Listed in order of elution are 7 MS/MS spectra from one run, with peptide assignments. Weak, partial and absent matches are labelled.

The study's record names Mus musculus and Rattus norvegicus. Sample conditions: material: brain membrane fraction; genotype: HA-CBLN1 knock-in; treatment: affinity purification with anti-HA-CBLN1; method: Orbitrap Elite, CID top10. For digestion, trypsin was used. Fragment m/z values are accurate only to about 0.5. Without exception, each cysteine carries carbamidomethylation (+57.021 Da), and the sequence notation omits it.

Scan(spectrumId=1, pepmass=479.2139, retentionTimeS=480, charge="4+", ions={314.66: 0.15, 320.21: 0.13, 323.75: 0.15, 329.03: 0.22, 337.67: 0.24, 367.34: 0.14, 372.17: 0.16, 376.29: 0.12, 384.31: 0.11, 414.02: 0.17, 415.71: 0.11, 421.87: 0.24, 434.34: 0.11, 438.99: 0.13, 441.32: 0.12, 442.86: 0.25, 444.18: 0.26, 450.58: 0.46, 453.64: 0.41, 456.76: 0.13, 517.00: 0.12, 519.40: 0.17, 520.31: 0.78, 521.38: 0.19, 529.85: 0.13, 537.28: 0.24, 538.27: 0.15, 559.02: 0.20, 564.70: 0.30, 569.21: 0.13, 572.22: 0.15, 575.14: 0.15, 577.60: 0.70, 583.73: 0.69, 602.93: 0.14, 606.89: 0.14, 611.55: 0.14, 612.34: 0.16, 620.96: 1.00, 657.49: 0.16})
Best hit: no reliable match
Observed mass: 1912.826 Da

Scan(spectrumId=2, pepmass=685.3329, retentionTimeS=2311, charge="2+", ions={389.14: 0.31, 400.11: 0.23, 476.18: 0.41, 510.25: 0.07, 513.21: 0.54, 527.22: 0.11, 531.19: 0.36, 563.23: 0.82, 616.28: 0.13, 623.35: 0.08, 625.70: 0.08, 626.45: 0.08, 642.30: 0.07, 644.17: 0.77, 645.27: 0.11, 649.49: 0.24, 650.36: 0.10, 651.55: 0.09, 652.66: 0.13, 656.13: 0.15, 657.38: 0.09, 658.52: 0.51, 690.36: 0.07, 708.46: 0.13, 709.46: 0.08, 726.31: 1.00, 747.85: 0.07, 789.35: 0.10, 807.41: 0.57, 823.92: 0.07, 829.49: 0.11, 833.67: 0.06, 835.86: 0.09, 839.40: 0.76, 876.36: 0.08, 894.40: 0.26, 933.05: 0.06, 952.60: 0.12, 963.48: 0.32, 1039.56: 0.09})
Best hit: (fo)-SSQSLLYSSNQK
How sure: 0.65
Could also be: SS(fo)QSLLYSSNQK 0.10; S(fo)SQSLLYSSNQK 0.10; anything else 0.15
These differ only in where the modification sits.
Observed mass: 1368.651 Da
What each peak is for the leading candidate:
mz,ion
389.14,y3
400.11,b4-H2O
476.18,y4
513.21,b5-H2O
531.19,b5
563.23,y5
616.28,a6
644.17,b6
645.27,b6 isotope
726.31,y6
789.35,b7-H2O
807.41,b7
839.40,y7
876.36,b8-H2O
894.40,b8
952.60,y8
963.48,b9-H2O
1039.56,y9

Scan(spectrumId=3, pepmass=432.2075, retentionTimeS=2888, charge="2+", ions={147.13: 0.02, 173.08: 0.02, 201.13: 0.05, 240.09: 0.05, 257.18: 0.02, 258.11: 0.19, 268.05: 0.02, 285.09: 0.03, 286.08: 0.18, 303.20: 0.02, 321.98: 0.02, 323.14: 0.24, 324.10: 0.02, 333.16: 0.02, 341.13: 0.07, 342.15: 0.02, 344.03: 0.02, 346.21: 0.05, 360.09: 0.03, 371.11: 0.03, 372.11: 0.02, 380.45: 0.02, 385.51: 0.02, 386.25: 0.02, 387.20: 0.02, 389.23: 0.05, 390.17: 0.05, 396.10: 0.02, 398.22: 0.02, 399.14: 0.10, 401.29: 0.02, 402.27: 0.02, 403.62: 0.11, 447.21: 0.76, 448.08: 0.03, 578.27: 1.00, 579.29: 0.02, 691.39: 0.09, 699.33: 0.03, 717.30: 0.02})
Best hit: GN(deam)LMGGWK
How sure: 0.98
Calculated mass: 862.4007 Da
Mass error: -0.3 ppm
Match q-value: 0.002
Observed mass: 862.400 Da
What each peak is:
mz,ion
147.13,y1
173.08,b2
258.11,a3
286.08,b3
333.16,y2
346.21,y6++
389.23,a4
390.17,y3
399.14,b4-H2O
403.62,y7++
447.21,y4
448.08,y4 isotope
578.27,y5
579.29,y5 isotope
691.39,y6
699.33,b7-H2O
717.30,b7

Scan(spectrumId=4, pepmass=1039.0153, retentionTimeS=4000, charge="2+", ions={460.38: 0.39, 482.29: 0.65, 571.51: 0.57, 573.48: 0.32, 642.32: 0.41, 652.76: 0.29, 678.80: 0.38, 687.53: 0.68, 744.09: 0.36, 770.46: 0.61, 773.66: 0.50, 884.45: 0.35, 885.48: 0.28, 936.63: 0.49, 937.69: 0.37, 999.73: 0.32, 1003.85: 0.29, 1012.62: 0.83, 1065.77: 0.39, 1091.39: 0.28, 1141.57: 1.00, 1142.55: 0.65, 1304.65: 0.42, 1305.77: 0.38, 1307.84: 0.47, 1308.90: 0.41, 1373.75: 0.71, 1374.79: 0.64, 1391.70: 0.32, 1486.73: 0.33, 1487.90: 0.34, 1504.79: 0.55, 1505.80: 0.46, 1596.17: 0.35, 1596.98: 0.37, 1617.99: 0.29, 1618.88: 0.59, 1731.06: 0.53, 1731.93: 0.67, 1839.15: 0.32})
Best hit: QE(-h2o)IECQNQEYSLLLSIK
How sure: 0.45
Could also be: QEIE(-h2o)CQNQEYSLLLSIK 0.45; anything else 0.10
These differ only in where the modification sits.
Organism: Homo sapiens
Observed mass: 2076.016 Da
What each peak is for the leading candidate:
mz,ion
460.38,y4
482.29,b4
573.48,y5
642.32,b5
770.46,b6
773.66,y7
884.45,b7
936.63,y8
937.69,y8 isotope
1012.62,b8
1065.77,y9
1141.57,b9
1142.55,b9 isotope
1304.65,b10
1305.77,b10 isotope
1307.84,y11
1308.90,y11 isotope
1391.70,b11
1486.73,b12-H2O
1487.90,b12-H2O isotope
1504.79,b12
1505.80,b12 isotope
1617.99,b13
1731.06,b14
1731.93,b14 isotope

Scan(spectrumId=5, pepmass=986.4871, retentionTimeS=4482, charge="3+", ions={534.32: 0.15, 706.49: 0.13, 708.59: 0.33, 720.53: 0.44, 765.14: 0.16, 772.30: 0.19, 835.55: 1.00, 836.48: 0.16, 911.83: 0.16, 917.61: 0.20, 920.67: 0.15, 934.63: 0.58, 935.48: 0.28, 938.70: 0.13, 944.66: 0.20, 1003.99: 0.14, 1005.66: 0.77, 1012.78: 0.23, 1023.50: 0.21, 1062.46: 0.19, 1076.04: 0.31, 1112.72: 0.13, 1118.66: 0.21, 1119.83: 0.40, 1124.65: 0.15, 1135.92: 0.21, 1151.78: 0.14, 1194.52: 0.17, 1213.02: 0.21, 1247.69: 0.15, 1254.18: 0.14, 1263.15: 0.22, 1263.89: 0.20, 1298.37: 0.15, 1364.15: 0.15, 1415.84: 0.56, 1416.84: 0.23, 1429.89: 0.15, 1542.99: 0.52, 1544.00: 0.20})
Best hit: KE(me)FSLTCMITGFLPAEIAVDWTSNGR
How sure: 0.50
Could also be: K(me)EFSLTCMITGFLPAEIAVDWTSNGR 0.30; anything else 0.20
These differ only in where the modification sits.
Observed mass: 2956.439 Da
What each peak is for the leading candidate:
mz,ion
534.32,y5
708.59,y13++
720.53,y6 or b6
765.14,y14++
772.30,b13++
835.55,y7
836.48,y7 isotope
911.83,b16-H2O++
917.61,y17++ or y8-NH3
920.67,b16++
934.63,y8
935.48,y8 isotope
1005.66,y9
1012.78,b18++
1062.46,b19++
1118.66,y10
1119.83,y20++ or b20++
1124.65,b9
1213.02,b21++
1247.69,y11
1263.15,b22++
1364.15,b24++
1415.84,y13
1416.84,y13 isotope
1429.89,b12
1542.99,b13
1544.00,b13 isotope

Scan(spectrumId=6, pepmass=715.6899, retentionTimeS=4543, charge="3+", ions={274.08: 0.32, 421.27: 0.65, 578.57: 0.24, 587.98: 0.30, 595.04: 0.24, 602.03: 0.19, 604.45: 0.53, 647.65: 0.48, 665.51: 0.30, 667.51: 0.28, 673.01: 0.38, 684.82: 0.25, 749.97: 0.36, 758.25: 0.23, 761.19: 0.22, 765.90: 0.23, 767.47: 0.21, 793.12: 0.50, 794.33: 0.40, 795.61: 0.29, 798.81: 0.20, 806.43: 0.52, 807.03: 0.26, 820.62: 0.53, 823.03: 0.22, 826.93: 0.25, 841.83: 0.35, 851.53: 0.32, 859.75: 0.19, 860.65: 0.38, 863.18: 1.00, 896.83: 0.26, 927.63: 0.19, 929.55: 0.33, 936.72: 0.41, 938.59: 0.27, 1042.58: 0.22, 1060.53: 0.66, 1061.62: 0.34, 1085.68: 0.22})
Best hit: IYQGTEAD(-h2o)SIFSGFLIFPSA
How sure: 0.15
Could also be: IYQGTE(-h2o)ADSIFSGFLIFPSA 0.10; IYQGT(-h2o)EADSIFSGFLIFPSA 0.10; anything else 0.65
These differ only in where the modification sits.
Observed mass: 2144.048 Da
What each peak is for the leading candidate:
mz,ion
274.08,y3
421.27,y4
604.45,b11++
647.65,y6 or b12++
667.51,b13-H2O++
749.97,b14++
806.43,b15++
851.53,y8
860.65,b8
863.18,b16++
927.63,b17-H2O++
929.55,b9-H2O
936.72,b17++
938.59,y9
1042.58,b10-H2O
1060.53,b10
1061.62,b10 isotope
1085.68,y10

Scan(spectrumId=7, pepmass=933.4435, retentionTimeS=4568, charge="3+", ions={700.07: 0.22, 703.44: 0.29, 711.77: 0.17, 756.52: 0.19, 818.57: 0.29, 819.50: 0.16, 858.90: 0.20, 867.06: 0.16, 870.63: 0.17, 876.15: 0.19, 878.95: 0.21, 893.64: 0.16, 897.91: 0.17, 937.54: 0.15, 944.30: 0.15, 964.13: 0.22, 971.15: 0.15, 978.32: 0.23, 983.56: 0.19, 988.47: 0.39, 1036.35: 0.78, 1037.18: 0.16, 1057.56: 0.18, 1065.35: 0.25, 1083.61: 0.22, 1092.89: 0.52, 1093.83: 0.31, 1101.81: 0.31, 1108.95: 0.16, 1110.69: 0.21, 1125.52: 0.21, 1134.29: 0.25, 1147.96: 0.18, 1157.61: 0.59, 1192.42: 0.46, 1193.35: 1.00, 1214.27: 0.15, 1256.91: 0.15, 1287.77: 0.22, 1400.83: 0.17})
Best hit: EFSLTCMITGFLPAEIAVDWTSN(-nh3)GR
How sure: 0.35
Could also be: anything else 0.65
Observed mass: 2797.309 Da
What each peak is:
mz,ion
700.07,y13++
703.44,y6
756.52,y14++
818.57,y7
819.50,y7 isotope
858.90,y16++
988.47,y9
1083.61,b9
1101.81,y10
1192.42,b21++
1287.77,b11
1400.83,b12